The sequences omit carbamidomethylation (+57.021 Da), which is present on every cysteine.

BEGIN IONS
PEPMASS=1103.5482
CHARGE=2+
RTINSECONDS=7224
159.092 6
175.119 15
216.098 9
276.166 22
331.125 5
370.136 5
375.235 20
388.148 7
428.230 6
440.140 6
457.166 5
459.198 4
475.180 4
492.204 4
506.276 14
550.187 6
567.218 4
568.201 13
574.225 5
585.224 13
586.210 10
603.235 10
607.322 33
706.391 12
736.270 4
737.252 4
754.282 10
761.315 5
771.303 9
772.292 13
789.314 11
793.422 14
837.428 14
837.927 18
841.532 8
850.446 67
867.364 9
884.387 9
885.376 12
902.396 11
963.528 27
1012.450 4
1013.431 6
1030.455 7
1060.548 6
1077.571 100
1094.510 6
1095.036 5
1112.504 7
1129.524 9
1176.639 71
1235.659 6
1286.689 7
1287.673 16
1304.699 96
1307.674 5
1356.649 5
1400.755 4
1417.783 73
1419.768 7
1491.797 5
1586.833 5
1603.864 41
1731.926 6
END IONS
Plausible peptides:
- TNDGSQWLQVNLGSVTMVTR: 99%
PTMs: none; Molecular formula: C93H152N28O32S; Calculated mass: 2205.0848 Da; Precursor mass error: -1.3 ppm; Explained intensity: 86%; Cleavages seen: 18 of 19; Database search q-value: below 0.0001; Protein match: F5/8 type C domain-containing protein (NEMVEDRAFT_v1g129973, A7SSH2); Residues: 268-287; Neutral mass: 2205.082 Da
What each peak is: y1 (175.119), y2 (276.166), y3 (375.235), y4 (506.276), y5 (607.322), y6 (706.391), y7 (793.422), y8 (850.446), y9 (963.528), y10 (1077.571), y11 (1176.639), y12 (1304.699), y13 (1417.783), y14 (1603.864), y15 (1731.926), b2 (216.098), b3 (331.125), b4 (388.148), b5 (475.180), b6 (603.235), b7 (789.314), b8 (902.396), b9 (1030.455), b10 (1129.524), b12 (1356.649), y10-NH3 (1060.548), y12-H2O (1286.689), y12-NH3 (1287.673), y13-NH3 (1400.755), y14-NH3 (1586.833), b4-H2O (370.136), b5-H2O (457.166), b6-H2O (585.224), b6-NH3 (586.210), b7-H2O (771.303), b7-NH3 (772.292), b8-H2O (884.387), b8-NH3 (885.376), b9-H2O (1012.450), b9-NH3 (1013.431), b10-NH3 (1112.504), precursor-NH3²⁺ (1095.036), internal-QWL (428.230), internal-GSQW (459.198), W immonium (159.092)

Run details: This one is from Nematostella vectensis. Peptides were produced with trypsin as the protease. The instrument was Q Exactive, and the fragmentation method was HCD.